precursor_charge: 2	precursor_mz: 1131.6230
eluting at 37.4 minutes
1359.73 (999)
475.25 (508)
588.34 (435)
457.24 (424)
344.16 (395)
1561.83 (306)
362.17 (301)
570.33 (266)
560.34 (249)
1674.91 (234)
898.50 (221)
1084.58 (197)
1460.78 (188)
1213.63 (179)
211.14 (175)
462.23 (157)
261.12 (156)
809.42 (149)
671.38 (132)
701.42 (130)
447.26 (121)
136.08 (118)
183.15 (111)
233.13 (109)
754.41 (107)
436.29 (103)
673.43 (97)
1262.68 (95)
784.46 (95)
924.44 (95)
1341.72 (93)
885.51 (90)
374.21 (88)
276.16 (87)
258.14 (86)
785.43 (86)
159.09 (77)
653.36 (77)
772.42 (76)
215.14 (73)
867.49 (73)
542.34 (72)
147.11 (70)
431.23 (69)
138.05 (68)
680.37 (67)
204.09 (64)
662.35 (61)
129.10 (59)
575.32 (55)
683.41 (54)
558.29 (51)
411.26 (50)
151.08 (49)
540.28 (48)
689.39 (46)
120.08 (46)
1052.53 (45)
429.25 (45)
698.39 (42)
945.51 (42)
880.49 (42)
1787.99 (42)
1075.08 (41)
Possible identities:
  LPYTIITTPPLKDFSLWEK: confident
Elemental formula: C110H168N22O29
Error: -1.5 ppm
Share of listed intensity explained: 81%
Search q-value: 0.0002
Protein's organism: Homo sapiens
Labelled peaks: 147.11 = y1, 276.16 = y2, 462.23 = y3, 575.32 = y4, 662.35 = y5, 809.42 = y6, 924.44 = y7, 1052.53 = y8, 1262.68 = y10, 1359.73 = y11, 680.37 = y11(2+), 1460.78 = y12, 1561.83 = y13, 1674.91 = y14, 1787.99 = y15, 1075.08 = y18(2+), 211.14 = b2, 374.21 = b3, 475.25 = b4, 588.34 = b5, 701.42 = b6, 129.10 = y1-H2O, 258.14 = y2-H2O, 558.29 = y4-NH3, 1341.72 = y11-H2O, 457.24 = b4-H2O, 570.33 = b5-H2O, 683.41 = b6-H2O, 784.46 = b7-H2O, 885.51 = b8-H2O, 183.15 = a2, 447.26 = a4, 560.34 = a5, 673.43 = a6, 215.14 = internal-TI, 233.13 = internal-PY-CO, 261.12 = internal-PY, 344.16 = internal-PYT-H2O, 362.17 = internal-PYT, 436.29 = internal-PPLK, 689.39 = internal-PYTIIT, 698.39 = internal-PPLKDF, 120.08 = immonium F, 136.08 = immonium Y, 159.09 = immonium W

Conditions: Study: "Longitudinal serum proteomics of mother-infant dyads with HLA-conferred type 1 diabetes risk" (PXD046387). Organism: Homo sapiens. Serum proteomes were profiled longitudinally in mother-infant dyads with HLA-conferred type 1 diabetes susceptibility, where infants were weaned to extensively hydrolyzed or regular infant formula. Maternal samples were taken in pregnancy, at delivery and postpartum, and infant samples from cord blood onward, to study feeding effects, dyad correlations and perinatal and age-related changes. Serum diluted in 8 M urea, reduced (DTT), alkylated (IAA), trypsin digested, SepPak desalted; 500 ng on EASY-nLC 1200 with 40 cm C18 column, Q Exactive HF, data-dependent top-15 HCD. Sample conditions: material: serum; clinical group: HLA-conferred type 1 diabetes risk; time: time of delivery. Proteolysis was carried out with trypsin. Data were collected with HCD fragmentation on Q Exactive HF.